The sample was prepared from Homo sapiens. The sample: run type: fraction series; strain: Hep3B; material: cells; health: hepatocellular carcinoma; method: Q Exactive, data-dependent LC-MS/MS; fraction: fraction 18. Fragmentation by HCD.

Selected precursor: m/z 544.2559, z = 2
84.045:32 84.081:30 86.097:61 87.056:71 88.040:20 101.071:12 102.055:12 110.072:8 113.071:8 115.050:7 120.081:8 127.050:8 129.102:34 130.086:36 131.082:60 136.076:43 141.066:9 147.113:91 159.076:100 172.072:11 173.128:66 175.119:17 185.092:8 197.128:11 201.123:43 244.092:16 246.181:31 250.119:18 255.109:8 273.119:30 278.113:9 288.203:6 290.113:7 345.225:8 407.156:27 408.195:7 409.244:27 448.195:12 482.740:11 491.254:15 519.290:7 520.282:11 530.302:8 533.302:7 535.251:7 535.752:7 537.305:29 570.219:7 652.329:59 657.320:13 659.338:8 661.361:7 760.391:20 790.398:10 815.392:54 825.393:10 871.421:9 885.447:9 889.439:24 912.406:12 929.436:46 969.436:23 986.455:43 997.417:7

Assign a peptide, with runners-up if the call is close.
TGNYDQYVK
Certainty: near certain
Next best: none

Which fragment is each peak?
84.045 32 Imm-Q-NH3
84.081 30 Imm-K-NH3
86.097 61 none
87.056 71 Imm-N
88.040 20 Imm-D
101.071 12 Imm-Q
102.055 12 none
110.072 8 none
113.071 8 none
115.050 7 none
120.081 8 none
127.050 8 none
129.102 34 y1-H2O
130.086 36 y1-NH3
131.082 60 a2
136.076 43 Imm-Y
141.066 9 b2-H2O
147.113 91 y1
159.076 100 b2
172.072 11 GN internal
173.128 66 none
175.119 17 none
185.092 8 none
197.128 11 none
201.123 43 none
244.092 16 DQ internal
246.181 31 y2
250.119 18 NY-CO internal
255.109 8 b3-H2O
273.119 30 b3
278.113 9 NY internal
288.203 6 none
290.113 7 none
345.225 8 none
407.156 27 YDQ internal
408.195 7 none
409.244 27 y3
448.195 12 none
482.740 11 none
491.254 15 none
519.290 7 y4-H2O
520.282 11 none
530.302 8 none
533.302 7 none
535.251 7 p-H2O++
535.752 7 p-H2O++ isotope
537.305 29 y4
570.219 7 YDQY internal
652.329 59 y5
657.320 13 none
659.338 8 none
661.361 7 none
760.391 20 none
790.398 10 none
815.392 54 y6
825.393 10 none
871.421 9 none
885.447 9 none
889.439 24 none
912.406 12 y7-NH3
929.436 46 y7
969.436 23 y8-NH3
986.455 43 y8
997.417 7 none

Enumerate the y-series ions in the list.
y1, y2, y3, y4, y5, y6, y7 and y8.